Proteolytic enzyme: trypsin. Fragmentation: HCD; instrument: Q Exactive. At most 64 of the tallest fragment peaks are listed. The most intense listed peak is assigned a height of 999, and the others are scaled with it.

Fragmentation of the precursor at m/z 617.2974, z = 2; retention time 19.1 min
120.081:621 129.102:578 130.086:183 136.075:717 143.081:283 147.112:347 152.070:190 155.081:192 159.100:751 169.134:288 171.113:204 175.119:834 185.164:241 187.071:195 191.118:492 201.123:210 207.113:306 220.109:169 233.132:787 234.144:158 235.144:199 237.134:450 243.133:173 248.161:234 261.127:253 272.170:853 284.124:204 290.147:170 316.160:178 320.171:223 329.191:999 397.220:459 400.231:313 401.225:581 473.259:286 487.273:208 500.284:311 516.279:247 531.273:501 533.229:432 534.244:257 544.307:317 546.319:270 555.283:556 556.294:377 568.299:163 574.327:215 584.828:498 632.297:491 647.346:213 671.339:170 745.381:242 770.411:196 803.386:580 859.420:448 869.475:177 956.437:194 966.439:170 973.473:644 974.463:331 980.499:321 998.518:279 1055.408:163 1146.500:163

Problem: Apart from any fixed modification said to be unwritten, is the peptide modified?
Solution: Yes, modified as follows: oxidation on M1.

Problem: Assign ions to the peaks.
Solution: a2 (233.132), y8 (973.473), y5 (632.297), y7 (859.420), y4 (533.229), b2 (261.127), y6 (745.381), y8-NH3 (956.437), y2 (290.147)

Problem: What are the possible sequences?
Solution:
#1 M(ox)INNLVQDRD	99%